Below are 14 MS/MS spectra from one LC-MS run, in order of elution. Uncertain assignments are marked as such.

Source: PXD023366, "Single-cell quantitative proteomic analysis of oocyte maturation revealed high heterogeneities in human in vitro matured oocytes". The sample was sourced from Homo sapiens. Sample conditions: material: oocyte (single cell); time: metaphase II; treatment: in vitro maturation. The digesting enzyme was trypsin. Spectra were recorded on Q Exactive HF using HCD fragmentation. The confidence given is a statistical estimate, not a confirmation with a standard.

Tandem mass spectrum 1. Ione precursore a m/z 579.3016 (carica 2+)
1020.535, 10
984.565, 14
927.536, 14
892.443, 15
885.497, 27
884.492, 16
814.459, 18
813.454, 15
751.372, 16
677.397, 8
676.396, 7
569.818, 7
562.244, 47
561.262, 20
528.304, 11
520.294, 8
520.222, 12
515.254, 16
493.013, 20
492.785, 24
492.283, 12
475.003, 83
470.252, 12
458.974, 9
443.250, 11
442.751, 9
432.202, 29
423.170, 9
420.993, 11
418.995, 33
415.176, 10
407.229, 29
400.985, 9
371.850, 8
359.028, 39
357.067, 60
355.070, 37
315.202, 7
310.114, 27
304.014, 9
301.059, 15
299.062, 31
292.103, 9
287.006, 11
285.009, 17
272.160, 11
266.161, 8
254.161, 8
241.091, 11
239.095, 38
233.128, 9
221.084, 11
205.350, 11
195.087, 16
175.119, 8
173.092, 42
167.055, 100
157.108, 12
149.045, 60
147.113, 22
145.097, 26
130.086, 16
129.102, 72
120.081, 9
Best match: HKEDLQPYK [90%]
Observed mass: 1156.589 Da
Residues whose order the peaks leave open: E3-Q6, P7-Y8
Peaks accounted for: 129.102 is y1-18, 407.229 is y3, 147.113 is y1, 130.086 is y1-17, 751.372 is b6, 892.443 is y7, 1020.535 is y8, 266.161 is b2

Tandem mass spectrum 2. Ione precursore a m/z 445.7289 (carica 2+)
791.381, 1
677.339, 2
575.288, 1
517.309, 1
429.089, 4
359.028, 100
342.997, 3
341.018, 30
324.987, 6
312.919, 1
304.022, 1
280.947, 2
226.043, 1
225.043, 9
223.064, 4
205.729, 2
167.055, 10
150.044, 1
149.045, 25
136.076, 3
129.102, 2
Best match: VNC(cam)LQTR [90%]
Observed mass: 889.443 Da
Residues whose order the peaks leave open: L4-R7
Peaks accounted for: 677.339 is y5, 517.309 is y4, 791.381 is y6

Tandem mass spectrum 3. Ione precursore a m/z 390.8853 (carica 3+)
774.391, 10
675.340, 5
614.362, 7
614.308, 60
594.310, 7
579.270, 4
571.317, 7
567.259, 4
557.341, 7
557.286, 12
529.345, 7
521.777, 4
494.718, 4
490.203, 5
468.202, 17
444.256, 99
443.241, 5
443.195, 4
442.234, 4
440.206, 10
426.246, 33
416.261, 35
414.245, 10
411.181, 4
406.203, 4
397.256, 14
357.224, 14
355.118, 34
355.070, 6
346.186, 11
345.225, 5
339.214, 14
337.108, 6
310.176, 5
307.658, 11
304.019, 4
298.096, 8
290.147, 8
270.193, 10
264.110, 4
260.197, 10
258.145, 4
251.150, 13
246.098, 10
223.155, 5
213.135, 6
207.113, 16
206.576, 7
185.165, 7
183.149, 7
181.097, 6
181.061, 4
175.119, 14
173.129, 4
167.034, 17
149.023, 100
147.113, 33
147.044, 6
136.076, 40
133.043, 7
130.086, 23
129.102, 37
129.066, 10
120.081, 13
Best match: RLSSLGC(cam)HLK [99%]
Observed mass: 1169.634 Da
Residues whose order the peaks leave open: R1-L2
Peaks accounted for: 444.256 is b4, 614.308 is y5, 129.102 is y1-18, 416.261 is a4, 355.118 is internal-GC(cam)H, 426.246 is b4-18, 147.113 is y1, 130.086 is y1-17, 468.202 is internal-LGC(cam)H, 357.224 is b3, 397.256 is y3, 339.214 is b3-18, 557.286 is y4, 307.658 is y5^2+, 260.197 is y2, 270.193 is b2, 774.391 is b7, 557.341 is b5, 614.362 is b6, 133.043 is imm C(cam), 529.345 is a5, 258.145 is internal-SLG, 411.181 is internal-C(cam)HL

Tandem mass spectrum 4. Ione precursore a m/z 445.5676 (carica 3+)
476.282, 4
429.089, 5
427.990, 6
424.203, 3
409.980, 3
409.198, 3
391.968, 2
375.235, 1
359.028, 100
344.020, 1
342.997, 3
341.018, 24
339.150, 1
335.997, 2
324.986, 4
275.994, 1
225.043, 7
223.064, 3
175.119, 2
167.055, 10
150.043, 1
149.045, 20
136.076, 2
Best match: YLHC(cam)ATITSLR [90%]
Observed mass: 1333.681 Da
Residues whose order the peaks leave open: Y1-I7, S9-L10
Peaks accounted for: 476.282 is y4, 175.119 is y1, 136.076 is imm Y, 375.235 is y3

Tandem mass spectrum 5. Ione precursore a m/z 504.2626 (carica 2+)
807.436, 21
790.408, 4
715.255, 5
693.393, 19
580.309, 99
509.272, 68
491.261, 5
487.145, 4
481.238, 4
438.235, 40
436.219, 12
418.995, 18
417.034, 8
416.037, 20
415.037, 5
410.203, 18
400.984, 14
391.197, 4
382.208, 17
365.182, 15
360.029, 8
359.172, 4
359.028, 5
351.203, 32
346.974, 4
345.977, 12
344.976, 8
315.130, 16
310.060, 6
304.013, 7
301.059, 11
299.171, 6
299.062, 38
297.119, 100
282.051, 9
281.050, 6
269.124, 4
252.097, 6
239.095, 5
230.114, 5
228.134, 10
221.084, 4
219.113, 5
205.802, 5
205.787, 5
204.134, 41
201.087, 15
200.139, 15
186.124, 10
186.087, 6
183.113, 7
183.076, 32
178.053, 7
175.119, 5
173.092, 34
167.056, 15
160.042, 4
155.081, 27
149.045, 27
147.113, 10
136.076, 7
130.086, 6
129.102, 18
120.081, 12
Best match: EANLAASFGK [99%]
Observed mass: 1006.511 Da
Residues whose order the peaks leave open: E1-A2
Peaks accounted for: 297.119 is b3-18, 580.309 is y6, 509.272 is y5, 204.134 is y2, 438.235 is y4, 173.092 is a2, 351.203 is y3, 183.076 is b2-18, 807.436 is y8, 693.393 is y7, 129.102 is y1-18, 410.203 is b4-18, 315.130 is b3, 201.087 is b2, 200.139 is internal-NL-28, 120.081 is imm F, 147.113 is y1, 228.134 is internal-NL, 186.124 is y2-18, 186.087 is internal-AN, 299.171 is internal-ANL, 130.086 is y1-17, 491.261 is y5-18, 230.114 is internal-AAS, 481.238 is b5-18, 790.408 is y8-17

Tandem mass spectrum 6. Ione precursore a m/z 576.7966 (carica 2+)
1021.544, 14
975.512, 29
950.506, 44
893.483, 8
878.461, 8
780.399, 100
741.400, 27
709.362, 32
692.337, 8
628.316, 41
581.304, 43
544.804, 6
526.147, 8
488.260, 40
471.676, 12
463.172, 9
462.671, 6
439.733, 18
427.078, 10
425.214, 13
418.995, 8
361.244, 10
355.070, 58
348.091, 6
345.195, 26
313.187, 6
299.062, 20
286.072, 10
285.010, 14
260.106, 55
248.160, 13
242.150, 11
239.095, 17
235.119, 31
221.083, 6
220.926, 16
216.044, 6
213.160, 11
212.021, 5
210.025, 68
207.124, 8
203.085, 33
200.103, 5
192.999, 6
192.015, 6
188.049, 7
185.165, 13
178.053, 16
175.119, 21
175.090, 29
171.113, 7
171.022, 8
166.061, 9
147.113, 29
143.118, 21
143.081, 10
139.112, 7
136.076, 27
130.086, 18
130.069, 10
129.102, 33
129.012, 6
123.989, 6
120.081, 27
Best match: MAGIAQGVYSR [99%]
Observed mass: 1151.579 Da
Residues whose order the peaks leave open: G7-V8, Y9-S10
Peaks accounted for: 780.399 is y7, 260.106 is b3, 950.506 is y9, 581.304 is y5, 203.085 is b2, 709.362 is y6, 175.090 is a2, 136.076 is imm Y, 175.119 is y1, 1021.544 is y10, 425.214 is y3, 242.150 is internal-AGI, 893.483 is y8, 692.337 is y6-17, 313.187 is internal-IAQ

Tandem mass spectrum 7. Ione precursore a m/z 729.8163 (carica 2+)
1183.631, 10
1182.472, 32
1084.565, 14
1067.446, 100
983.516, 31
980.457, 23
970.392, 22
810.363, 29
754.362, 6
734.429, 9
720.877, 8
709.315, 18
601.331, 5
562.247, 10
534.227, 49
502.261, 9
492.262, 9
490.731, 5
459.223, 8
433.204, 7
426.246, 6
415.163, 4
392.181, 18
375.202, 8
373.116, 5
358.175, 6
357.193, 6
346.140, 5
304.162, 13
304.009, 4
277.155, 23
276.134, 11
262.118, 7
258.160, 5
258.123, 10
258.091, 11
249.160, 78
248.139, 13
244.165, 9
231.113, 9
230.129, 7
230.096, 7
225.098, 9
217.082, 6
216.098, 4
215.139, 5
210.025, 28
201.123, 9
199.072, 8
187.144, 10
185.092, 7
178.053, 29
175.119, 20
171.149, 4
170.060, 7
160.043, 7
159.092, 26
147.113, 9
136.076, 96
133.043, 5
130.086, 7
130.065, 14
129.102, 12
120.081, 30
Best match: YLDPC(cam)TFEEER [99%]
Observed mass: 1457.618 Da
Residues whose order the peaks leave open: Y1-L2
Peaks accounted for: 1067.446 is y8, 136.076 is imm Y, 249.160 is a2, 534.227 is y8^2+, 1182.472 is y9, 120.081 is imm F, 810.363 is y6, 277.155 is b2, 970.392 is y7, 175.119 is y1, 392.181 is b3, 709.315 is y5, 304.162 is y2, 258.091 is internal-PC(cam), 562.247 is y4, 230.096 is internal-PC(cam)-28, 433.204 is y3, 133.043 is imm C(cam), 373.116 is internal-DPC(cam)

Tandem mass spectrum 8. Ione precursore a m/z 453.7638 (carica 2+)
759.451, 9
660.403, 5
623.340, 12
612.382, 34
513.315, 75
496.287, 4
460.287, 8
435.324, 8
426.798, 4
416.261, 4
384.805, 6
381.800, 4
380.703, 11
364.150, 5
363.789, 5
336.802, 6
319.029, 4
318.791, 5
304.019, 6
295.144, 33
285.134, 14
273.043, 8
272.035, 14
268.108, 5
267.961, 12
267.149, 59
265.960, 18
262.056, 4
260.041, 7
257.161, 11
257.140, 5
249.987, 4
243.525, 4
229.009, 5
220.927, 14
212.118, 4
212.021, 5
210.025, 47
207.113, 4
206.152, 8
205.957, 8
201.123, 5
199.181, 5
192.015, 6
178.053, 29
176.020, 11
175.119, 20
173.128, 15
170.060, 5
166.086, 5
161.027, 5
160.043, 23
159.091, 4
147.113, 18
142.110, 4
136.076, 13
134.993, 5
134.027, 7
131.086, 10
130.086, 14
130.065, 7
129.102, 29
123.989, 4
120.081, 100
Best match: FFVPLQR [98%]
Observed mass: 905.513 Da
Residues whose order the peaks leave open: L5-Q6
Peaks accounted for: 120.081 is imm F, 513.315 is y4, 267.149 is a2, 612.382 is y5, 295.144 is b2, 175.119 is y1, 257.161 is y4^2+, 759.451 is y6, 496.287 is y4-17, 416.261 is y3

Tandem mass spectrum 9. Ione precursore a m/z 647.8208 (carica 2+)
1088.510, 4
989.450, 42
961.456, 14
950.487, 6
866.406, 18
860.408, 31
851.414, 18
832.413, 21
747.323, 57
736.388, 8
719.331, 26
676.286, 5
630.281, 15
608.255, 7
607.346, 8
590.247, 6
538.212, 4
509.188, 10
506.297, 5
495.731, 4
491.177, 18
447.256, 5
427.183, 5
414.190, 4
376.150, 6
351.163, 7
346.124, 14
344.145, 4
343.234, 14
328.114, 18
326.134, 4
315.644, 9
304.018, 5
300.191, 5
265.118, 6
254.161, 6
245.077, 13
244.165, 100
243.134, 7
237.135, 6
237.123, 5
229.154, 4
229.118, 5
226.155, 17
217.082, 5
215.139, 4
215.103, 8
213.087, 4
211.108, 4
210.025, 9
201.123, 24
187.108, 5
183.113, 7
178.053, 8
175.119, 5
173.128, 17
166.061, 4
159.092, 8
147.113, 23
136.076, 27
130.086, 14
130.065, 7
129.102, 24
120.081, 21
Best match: SLVEPSFC(cam)LDK [90%]
Observed mass: 1293.627 Da
Residues whose order the peaks leave open: S1-L2, P5-D10
Peaks accounted for: 129.102 is y1-18, 201.123 is b2, 147.113 is y1, 120.081 is imm F, 866.406 is y7, 173.128 is a2, 130.086 is y1-17, 183.113 is b2-18, 300.191 is b3

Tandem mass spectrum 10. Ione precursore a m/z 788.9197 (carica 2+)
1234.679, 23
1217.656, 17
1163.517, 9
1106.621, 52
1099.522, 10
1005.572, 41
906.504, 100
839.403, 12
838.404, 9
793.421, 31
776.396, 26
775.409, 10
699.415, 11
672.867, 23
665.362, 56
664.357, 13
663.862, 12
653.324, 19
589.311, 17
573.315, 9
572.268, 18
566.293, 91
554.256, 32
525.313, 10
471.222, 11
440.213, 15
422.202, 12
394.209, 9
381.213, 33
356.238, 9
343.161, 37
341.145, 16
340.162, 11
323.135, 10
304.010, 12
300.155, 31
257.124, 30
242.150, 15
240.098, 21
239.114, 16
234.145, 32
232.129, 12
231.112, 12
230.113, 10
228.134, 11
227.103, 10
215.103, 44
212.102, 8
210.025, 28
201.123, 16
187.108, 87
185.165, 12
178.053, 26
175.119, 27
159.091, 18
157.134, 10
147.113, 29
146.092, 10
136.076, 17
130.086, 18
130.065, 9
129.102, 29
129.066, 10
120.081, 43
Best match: DVQQTVLQVGQFSK [99%]
Observed mass: 1575.825 Da
Residues whose order the peaks leave open: D1-V2, G10-Q11
Peaks accounted for: 906.504 is y8, 566.293 is y5, 187.108 is a2, 665.362 is y6, 1106.621 is y10, 215.103 is b2, 120.081 is imm F, 1005.572 is y9, 343.161 is b3, 381.213 is y3, 554.256 is b5-18, 234.145 is y2, 793.421 is y7, 257.124 is internal-QQ, 129.102 is y1-18, 147.113 is y1, 776.396 is y7-17, 672.867 is y12-18^2+, 1234.679 is y11, 653.324 is b6-18, 130.086 is y1-17, 572.268 is b5, 1217.656 is y11-17, 201.123 is internal-TV, 242.150 is internal-LQ, 228.134 is internal-VQ, 471.222 is b4, 230.113 is internal-QT, 775.409 is y7-18, 212.102 is internal-QT-18

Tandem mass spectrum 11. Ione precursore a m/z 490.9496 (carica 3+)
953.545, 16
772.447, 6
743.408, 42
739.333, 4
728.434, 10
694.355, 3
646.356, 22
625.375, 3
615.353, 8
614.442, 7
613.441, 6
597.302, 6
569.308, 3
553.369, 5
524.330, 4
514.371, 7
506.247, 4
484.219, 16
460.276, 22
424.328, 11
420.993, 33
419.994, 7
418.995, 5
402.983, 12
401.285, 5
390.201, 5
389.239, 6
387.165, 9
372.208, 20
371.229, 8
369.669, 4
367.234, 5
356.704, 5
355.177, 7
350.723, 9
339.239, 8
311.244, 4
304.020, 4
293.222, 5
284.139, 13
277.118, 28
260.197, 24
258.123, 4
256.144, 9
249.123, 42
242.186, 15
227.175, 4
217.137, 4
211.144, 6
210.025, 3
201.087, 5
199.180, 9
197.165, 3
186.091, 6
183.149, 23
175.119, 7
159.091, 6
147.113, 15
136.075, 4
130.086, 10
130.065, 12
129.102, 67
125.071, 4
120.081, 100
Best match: FELKPIPWAELK [99%]
Observed mass: 1469.827 Da
Residues whose order the peaks leave open: F1-E2
Peaks accounted for: 120.081 is imm F, 129.102 is y1-18, 249.123 is a2, 743.408 is y6, 277.118 is b2, 260.197 is y2, 183.149 is internal-PI-28, 646.356 is y5, 460.276 is y4, 372.208 is y6^2+, 484.219 is internal-PWAE, 953.545 is y8, 147.113 is y1, 242.186 is y2-18, 284.139 is internal-PW, 728.434 is b6, 130.086 is y1-17, 387.165 is internal-WAE, 256.144 is internal-PW-28, 339.239 is internal-LKP, 371.229 is y3-18, 615.353 is b5, 355.177 is internal-PWA, 159.091 is imm W, 597.302 is internal-PWAEL, 389.239 is y3, 211.144 is internal-PI, 201.087 is internal-AE, 390.201 is b3, 258.123 is internal-WA, 694.355 is internal-PIPWAE
Probably mixed in: RHPDYSVVLLLR, 3+, precursor 489.95. Ions: 175.119 is y1, 401.285 is y3, 506.247 is b4, 514.371 is y4, 613.441 is y5

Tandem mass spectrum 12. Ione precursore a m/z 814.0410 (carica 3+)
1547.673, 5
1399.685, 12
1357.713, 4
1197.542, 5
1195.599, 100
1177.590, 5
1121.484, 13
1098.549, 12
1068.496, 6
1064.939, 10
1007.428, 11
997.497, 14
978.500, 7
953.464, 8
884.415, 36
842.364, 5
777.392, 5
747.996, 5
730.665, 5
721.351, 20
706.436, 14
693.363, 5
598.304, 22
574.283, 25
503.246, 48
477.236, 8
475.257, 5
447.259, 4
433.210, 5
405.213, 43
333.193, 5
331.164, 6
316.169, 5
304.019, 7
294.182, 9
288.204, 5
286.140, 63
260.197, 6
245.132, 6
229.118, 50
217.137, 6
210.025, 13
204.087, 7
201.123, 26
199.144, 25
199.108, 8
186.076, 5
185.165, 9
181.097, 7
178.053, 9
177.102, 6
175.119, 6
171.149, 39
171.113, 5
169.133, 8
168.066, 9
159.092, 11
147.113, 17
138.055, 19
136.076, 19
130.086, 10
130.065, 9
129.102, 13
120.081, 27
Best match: VVIDGSWHSFDEDDRYWWK [99%]
Observed mass: 2439.101 Da
Residues whose order the peaks leave open: G5-W7, H8-D11, D14-W17
Peaks accounted for: 286.140 is internal-IDG, 171.149 is a2, 120.081 is imm F, 199.144 is b2, 136.076 is imm Y, 147.113 is y1, 1121.484 is y17^2+, 129.102 is y1-18, 1007.428 is y15^2+, 159.092 is imm W, 1064.939 is y16^2+, 130.086 is y1-17, 953.464 is y6, 477.236 is y6^2+, 1068.496 is y7, 842.364 is y12^2+, 333.193 is y2, 1197.542 is y8, 747.996 is y17^3+, 316.169 is y2-17

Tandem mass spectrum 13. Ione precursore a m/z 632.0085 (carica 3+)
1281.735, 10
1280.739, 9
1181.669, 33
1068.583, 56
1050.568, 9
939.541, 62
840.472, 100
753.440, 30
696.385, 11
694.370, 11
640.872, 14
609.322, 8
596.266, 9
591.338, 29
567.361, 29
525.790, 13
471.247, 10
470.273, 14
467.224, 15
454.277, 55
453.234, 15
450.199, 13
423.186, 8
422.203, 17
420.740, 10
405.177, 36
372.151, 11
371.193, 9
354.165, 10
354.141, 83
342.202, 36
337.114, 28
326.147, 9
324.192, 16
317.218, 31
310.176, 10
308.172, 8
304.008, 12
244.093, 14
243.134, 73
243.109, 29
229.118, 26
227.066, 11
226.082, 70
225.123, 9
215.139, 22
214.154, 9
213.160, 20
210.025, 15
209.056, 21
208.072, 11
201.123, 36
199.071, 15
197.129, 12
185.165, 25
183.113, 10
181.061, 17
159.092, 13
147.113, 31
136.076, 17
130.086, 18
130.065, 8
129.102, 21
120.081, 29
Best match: ENQLEVLEVSWLHGLK [99%]
Observed mass: 1893.004 Da
Residues whose order the peaks leave open: E1-N2, L4-E5, G14-L15
Peaks accounted for: 840.472 is y7, 354.141 is b3-18, 243.134 is internal-LE, 226.082 is b2-18, 939.541 is y8, 1068.583 is y9, 454.277 is y4, 342.202 is internal-LEV, 201.123 is internal-EV-28, 1181.669 is y10, 147.113 is y1, 317.218 is y3, 753.440 is y6, 243.109 is internal-NQ, 567.361 is y5, 591.338 is y10^2+, 229.118 is internal-EV, 185.165 is internal-VL-28, 215.139 is internal-LE-28, 129.102 is y1-18, 213.160 is internal-VL, 130.086 is y1-17, 324.192 is internal-LEV-18, 467.224 is b4-18, 244.093 is b2, 470.273 is y8^2+, 640.872 is y11^2+, 159.092 is imm W, 525.790 is y9-18^2+, 696.385 is y12-18^2+, 227.066 is b2-17, 372.151 is b3, 1281.735 is y11 isotope, 471.247 is internal-EVLE, 420.740 is y7^2+, 371.193 is internal-QLE, 225.123 is internal-LE-18, 1280.739 is y11, 596.266 is b5-18, 1050.568 is y9-18, 308.172 is internal-LHG

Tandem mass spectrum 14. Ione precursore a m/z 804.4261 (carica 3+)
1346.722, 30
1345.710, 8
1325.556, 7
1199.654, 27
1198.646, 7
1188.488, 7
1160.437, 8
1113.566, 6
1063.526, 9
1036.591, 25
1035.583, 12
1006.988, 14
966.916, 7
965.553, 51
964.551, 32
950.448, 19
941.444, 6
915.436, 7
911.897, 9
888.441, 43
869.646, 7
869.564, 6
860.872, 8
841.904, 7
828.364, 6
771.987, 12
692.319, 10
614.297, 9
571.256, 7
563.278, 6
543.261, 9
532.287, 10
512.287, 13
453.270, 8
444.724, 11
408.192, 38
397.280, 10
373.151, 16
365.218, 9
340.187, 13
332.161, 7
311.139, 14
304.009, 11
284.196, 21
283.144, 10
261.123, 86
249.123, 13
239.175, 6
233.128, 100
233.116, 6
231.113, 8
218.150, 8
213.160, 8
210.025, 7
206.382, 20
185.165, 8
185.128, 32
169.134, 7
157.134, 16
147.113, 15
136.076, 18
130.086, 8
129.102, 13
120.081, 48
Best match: unidentified
Observed mass: 2410.256 Da